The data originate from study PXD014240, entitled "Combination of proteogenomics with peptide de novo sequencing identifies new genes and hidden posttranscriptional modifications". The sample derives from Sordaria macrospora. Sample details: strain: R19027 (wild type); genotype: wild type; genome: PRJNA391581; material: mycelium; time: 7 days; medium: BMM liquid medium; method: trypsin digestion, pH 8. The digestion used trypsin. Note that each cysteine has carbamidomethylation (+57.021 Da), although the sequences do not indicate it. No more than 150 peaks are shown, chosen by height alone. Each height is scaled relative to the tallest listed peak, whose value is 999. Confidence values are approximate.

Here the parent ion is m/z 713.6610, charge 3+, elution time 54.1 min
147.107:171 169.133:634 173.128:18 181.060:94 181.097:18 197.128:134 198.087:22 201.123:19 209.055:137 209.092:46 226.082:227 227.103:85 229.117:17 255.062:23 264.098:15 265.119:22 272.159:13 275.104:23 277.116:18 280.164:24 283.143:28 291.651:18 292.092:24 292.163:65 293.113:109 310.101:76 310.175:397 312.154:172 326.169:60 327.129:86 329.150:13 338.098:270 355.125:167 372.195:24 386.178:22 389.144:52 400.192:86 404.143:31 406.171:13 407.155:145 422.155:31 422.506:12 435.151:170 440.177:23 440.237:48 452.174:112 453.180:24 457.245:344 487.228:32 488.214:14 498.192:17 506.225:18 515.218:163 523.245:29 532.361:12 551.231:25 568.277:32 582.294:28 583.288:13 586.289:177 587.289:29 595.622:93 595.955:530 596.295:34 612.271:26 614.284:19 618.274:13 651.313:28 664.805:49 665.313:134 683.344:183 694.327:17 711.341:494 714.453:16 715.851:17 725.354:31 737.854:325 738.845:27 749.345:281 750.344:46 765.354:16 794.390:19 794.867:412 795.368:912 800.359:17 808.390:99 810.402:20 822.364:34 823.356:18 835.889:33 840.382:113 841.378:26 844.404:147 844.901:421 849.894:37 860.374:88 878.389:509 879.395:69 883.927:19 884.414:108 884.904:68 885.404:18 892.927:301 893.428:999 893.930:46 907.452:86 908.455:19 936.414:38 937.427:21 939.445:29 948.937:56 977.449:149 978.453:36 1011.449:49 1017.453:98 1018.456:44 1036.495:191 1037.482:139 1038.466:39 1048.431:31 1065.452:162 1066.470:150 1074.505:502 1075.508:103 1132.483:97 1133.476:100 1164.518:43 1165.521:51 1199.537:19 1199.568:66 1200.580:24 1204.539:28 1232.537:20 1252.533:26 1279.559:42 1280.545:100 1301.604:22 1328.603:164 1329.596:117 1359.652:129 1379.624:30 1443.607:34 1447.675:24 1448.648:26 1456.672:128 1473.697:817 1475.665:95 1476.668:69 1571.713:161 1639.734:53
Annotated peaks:
169.133,PV-CO internal
197.128,PV internal
198.087,a2+
201.123,VE-CO internal
209.055,b2-NH3+
209.092,EP-H2O internal
226.082,b2+
227.103,EP internal
229.117,VE internal
265.119,EY-CO internal
275.104,EY-H2O internal
277.116,EF internal
292.163,y2-H2O+
293.113,EY internal
310.175,y2+
312.154,PVD internal
326.169,EPV internal
327.129,a3+
338.098,b3-NH3+
355.125,b3+
386.178,DNR internal
400.192,NRE internal
404.143,EYE-H2O internal
422.155,EYE internal
435.151,b4-NH3+
440.177,YEF internal
452.174,b4+
453.180,b4+ iso1
457.245,y3+
515.218,DNRE internal
568.277,y4-H2O+
582.294,PVDNR internal
586.289,y4+
587.289,y4+ iso1
595.622,y14+++
618.274,PVEYE internal
711.341,PVDNRE internal
749.345,y5+
750.344,y5+ iso1
794.867,y12++
835.889,y13-NH3++
844.404,y13++
860.374,y6-H2O+
878.389,y6+
879.395,y6+ iso1
883.927,y14-H2O++
884.414,y14-NH3++
892.927,y14++
936.414,b8+
948.937,y15-NH3++
977.449,y7+
978.453,y7+ iso1
1048.431,b9-NH3+
1065.452,b9+
1074.505,y8+
1075.508,y8+ iso1
1359.652,y10+
1456.672,y11-NH3+
1473.697,y11+
1571.713,y12-NH3+
Top hit: [Gln->pyro-Glu]-QNEPVDNREPVEYEFYK, 99%
Modified residues: cyclisation to pyroglutamate on the N-terminus; Elemental formula: C96H135N23O33; Calculated monoisotopic mass: 2137.9593 Da; Backbone bonds with an ion: 14 of 16; Source protein: Actin-like ATPase domain-containing protein (SMACR_05288, A0A8S8ZKZ6); Residues: 533-549